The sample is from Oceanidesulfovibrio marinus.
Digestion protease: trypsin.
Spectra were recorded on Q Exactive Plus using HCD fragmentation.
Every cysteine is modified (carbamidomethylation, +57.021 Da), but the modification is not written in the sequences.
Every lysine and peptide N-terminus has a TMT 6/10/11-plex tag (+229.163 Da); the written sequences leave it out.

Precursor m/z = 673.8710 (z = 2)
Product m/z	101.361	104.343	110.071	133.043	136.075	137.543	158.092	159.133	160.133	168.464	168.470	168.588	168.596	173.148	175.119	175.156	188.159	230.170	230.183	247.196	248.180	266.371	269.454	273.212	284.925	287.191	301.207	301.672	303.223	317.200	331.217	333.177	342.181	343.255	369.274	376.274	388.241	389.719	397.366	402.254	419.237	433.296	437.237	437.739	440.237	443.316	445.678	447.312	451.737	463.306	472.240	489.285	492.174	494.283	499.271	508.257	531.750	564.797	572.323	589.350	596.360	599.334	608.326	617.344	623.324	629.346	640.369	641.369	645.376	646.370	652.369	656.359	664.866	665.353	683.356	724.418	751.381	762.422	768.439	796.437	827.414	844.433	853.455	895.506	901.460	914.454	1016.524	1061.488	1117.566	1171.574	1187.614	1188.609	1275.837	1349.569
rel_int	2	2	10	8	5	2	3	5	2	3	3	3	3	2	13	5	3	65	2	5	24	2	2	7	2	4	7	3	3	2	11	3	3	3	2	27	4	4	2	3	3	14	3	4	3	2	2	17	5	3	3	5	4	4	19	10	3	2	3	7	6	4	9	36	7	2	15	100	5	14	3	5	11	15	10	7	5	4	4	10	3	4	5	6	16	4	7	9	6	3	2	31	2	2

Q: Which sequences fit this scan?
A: TYEQYGK
Reliability: 0.99

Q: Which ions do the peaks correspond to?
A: 230.170 is intact tag, 376.274 is y1, 665.353 is parent-NH3++, 433.296 is y2, 664.866 is parent-H2O++, 331.217 is b1, 1016.524 is y6, 623.324 is b3, 724.418 is y4, 596.360 is y3, 136.075 is immonium Y, 751.381 is b4, 853.455 is y5, 494.283 is b2, 303.223 is a1